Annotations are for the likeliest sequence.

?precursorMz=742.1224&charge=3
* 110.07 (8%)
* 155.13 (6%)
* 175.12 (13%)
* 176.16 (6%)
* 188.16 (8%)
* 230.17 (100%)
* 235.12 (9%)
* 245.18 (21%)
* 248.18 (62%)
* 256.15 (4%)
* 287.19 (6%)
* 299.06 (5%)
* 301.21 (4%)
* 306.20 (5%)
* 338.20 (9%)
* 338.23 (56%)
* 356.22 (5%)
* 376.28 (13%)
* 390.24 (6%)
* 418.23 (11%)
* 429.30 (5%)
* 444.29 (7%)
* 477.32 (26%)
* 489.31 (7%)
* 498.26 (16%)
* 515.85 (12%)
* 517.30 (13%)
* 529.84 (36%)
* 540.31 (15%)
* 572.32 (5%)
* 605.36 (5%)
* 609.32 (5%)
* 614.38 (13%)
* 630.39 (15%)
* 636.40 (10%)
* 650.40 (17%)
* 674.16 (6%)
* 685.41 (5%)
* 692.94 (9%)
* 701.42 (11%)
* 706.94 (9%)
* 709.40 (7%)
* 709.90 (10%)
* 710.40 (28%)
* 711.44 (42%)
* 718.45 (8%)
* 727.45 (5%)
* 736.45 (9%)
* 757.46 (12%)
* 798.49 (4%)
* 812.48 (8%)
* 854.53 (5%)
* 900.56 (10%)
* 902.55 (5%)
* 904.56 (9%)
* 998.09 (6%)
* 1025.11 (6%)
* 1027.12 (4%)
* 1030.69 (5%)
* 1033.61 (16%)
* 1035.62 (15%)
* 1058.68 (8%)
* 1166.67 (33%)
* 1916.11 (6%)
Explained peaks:
intact tag 230.17
y4 711.44
b6++ 529.84
y9 1166.67
y2 477.32
b9++ 650.40
b4 630.39
b3 517.30
y3 614.38
y1 376.28
b11++ 757.46
b5 701.42
b2 418.23
parent-NH3+++ 736.45
b10++ 706.94
b6 1058.68
y5 812.48
imm H 110.07
a3 489.31
b1 287.19
a2 390.24
a6 1030.69
y4++ 356.22
y12++ 854.53
First choice: (+229.16)-GMVLAK(+229.16)PGSITPHTK(+229.16), probability 0.99
Mods: a TMT 6/10/11-plex tag on the N-terminus, a TMT 6/10/11-plex tag on K6 and a TMT 6/10/11-plex tag on K15; Molecular formula: C92[13C]12H177N22[15N]3O25S; Calculated mass: 2223.3382 Da; Mass error: +3.2 ppm; Explained intensity: 48%; Cleavages seen: 12 of 14; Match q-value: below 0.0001; Taxon: Synechococcus elongatus; Observed mass: 2223.345 Da; Order not fixed by the main ion series: P7-S9

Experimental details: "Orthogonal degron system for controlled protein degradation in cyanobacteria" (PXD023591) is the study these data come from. organism=Synechococcus elongatus PCC 7942 = FACHB-805. Sample conditions: strain: PCC 7942; method: TMT labelling, nanoLC-MS/MS Q Exactive HF-X, HCD DDA; mixed conditions: uninduced, 2 h induced, 4 h induced degron system (3 replicates each). Proteins were cut into peptides with trypsin.